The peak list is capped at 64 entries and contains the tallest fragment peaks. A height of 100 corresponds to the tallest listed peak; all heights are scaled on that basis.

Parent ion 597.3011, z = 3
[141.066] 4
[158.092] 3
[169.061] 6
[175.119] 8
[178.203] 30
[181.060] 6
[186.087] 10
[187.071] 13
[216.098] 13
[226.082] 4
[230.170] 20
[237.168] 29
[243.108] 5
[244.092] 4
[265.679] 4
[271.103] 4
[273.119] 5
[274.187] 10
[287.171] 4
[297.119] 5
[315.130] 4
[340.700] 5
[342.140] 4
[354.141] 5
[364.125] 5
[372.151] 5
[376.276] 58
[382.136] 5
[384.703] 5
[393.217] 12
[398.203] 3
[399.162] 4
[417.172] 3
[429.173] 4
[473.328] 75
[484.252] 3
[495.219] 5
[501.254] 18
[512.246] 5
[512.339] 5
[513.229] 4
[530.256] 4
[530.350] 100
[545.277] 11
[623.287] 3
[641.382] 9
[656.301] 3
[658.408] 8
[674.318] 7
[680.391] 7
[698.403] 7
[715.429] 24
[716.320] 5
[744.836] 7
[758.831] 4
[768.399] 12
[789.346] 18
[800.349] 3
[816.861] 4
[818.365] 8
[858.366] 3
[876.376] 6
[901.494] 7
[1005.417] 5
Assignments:
y1 376.276
y2 473.328
y2++ 237.168
y3 530.350
y3++ 265.679
y4 658.408
y5 715.429
y7 901.494
b2 216.098
b3 273.119
b5 417.172
b6 530.256
b10 818.365
y3-H2O 512.339
y4-NH3 641.382
y5-NH3 698.403
b4-H2O 342.140
b5-H2O 399.162
b6-H2O 512.246
b6-NH3 513.229
b10-H2O 800.349
int(QG-CO) 158.092
int(GE-H2O) 169.061
int(QG) 186.087
int(GE) 187.071
int(GEG-H2O) 226.082
int(GQG) 243.108
int(GEG) 244.092
int(EGQ-H2O) 297.119
int(EGQ) 315.130
int(GEGQ) 372.151
tag ion 230.170
Suggested sequence: SQGSGLSSGGAGEGQGPK[TMT6plex]
Posterior probability: 0.99
Modifications: a TMT 6/10/11-plex tag on K18; Precursor mass error: +0.5 ppm; From protein: Bifunctional glutamate/proline--tRNA ligase (Eprs1, Q8CGC7); Position in protein: 992-1009; Observed mass: 1788.881 Da; Order taken from the database: S1-Q2, S4-G5, S7-G10, G12-E13

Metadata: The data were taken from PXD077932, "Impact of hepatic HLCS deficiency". In terms of species, the sample is from Mus musculus. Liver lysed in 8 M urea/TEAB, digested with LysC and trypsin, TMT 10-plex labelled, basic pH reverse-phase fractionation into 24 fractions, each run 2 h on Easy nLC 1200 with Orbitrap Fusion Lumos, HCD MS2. Sample conditions: run type: fraction series; material: liver; genotype: Hlcs floxed; time: 24 h fasted; tmt mix: eGFP-injected control and iCre-injected Hlcs liver knockout; fraction: 14. For digestion, trypsin was used. Fragmentation: HCD; instrument: Orbitrap Fusion Lumos.